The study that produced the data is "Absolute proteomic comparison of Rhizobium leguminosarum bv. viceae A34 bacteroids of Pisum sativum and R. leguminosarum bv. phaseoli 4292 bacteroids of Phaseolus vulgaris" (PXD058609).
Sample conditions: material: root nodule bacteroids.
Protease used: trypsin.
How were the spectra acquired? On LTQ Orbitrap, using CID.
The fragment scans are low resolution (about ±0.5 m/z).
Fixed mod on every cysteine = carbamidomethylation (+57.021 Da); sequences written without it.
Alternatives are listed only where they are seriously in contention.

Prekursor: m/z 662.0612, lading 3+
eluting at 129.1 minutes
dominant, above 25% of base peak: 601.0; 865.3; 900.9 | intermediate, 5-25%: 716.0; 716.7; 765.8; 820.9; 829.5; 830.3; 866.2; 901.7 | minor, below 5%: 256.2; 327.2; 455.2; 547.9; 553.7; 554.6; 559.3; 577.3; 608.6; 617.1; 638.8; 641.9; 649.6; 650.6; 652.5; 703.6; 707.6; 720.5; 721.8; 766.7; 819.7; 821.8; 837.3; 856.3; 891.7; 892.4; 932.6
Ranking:
- ALAAQVVVDGKLVANPYKK, high
Formula: C91H154N24O25
Monoisotopic mass: 1983.1517 Da
Intensity explained: 70%
Measured neutral mass: 1983.162 Da
Stretches of unproven order: G10-K19
Fragment assignments:
900.9: y17 2+
601.0: y17 3+
865.3: y16 2+
765.8: y14 2+
716.0: y13 2+
829.5: y15 2+
638.8: y18 3+
891.7: y17-H2O 2+
617.1: y11 2+
559.3: y10 2+